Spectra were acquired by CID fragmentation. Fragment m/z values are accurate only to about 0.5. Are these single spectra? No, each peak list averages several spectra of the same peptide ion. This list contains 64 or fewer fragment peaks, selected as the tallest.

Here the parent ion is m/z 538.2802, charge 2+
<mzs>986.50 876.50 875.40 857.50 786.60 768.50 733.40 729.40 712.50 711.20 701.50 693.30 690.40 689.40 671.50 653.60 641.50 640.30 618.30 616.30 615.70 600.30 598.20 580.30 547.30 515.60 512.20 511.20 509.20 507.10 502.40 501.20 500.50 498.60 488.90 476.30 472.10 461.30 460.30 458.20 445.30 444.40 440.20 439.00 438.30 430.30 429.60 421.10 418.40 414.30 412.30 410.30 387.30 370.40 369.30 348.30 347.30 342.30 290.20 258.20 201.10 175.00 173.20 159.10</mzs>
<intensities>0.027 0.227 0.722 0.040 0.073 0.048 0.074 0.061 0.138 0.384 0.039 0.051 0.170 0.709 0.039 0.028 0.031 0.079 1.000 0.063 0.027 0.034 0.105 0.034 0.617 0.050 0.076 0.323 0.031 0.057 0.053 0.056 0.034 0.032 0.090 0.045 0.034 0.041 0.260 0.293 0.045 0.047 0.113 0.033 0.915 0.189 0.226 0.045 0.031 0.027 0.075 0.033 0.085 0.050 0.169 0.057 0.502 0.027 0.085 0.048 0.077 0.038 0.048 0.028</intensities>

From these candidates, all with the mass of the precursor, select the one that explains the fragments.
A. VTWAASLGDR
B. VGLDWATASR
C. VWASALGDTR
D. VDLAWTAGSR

Answer: A
Counting the matched b and y ions gives 16 for A, 3 for B, 4 for C and 2 for D.

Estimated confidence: firm
Fragment ions: {"immonium W": 159.10, "a2": 173.20, "y1": 175.00, "b2": 201.10, "y2": 290.20, "y3": 347.30, "b3-H2O": 369.30, "b3-H2O M+1": 370.40, "b3": 387.30, "a4": 430.30, "y8^2+": 438.30, "b4-H2O": 440.20, "b4": 458.20, "y4": 460.30, "y4 M+1": 461.30, "y9^2+": 488.90, "b5-H2O": 511.20, "b5-H2O M+1": 512.20, "y5": 547.30, "b6-H2O": 598.20, "y6-H2O": 600.30, "b6": 616.30, "y6": 618.30, "y7": 689.40, "y7 M+1": 690.40, "b7": 729.40, "b8-H2O": 768.50, "y8-H2O": 857.50, "y8": 875.40, "y8 M+1": 876.50}